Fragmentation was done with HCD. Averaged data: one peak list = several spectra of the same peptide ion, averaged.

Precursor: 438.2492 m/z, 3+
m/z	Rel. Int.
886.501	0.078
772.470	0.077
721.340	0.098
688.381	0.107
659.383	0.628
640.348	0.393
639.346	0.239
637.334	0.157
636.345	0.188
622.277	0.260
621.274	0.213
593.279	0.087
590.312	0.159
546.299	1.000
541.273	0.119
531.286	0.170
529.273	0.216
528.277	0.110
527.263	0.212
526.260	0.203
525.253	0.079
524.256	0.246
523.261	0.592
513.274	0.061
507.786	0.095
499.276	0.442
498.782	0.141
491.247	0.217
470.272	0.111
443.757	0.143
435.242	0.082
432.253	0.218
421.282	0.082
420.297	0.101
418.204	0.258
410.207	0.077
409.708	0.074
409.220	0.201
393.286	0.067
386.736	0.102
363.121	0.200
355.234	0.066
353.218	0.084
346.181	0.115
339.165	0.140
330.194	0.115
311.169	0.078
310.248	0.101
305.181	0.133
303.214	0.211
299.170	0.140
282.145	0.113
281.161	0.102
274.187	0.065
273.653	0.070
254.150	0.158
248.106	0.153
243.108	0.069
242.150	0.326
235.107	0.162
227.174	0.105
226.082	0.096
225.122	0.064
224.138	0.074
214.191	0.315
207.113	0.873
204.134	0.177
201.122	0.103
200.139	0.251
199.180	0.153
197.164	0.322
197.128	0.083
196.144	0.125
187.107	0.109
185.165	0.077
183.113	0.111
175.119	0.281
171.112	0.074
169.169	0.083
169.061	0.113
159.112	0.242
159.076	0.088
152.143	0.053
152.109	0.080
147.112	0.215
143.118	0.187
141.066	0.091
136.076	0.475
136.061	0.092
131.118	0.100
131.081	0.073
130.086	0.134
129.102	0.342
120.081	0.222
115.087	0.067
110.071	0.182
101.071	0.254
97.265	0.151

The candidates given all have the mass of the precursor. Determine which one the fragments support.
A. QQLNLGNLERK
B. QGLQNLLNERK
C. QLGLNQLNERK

B

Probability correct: 0.98
Peak identities:
546.299 → y4
659.383 → y5
523.261 → b5-H2O
499.276 → y8-NH3++
129.102 → y1-H2O
101.071 → a1
524.256 → b5-H2O isotope
432.253 → y3
529.273 → y4-NH3
147.112 → y1
303.214 → y2
409.220 → b4-H2O
636.345 → b6-H2O
637.334 → b6-NH3
443.757 → y7++
498.782 → y8-H2O++
299.170 → b3
130.086 → y1-NH3
541.273 → b5
330.194 → y5++
282.145 → b3-NH3
169.061 → b2-NH3
281.161 → b3-H2O
386.736 → y6++
507.786 → y8++
435.242 → y7-NH3++
152.109 → y2++
525.253 → b5-H2O 2nd isotope
886.501 → y7
772.470 → y6
410.207 → b4-NH3
273.653 → y4++
513.274 → a5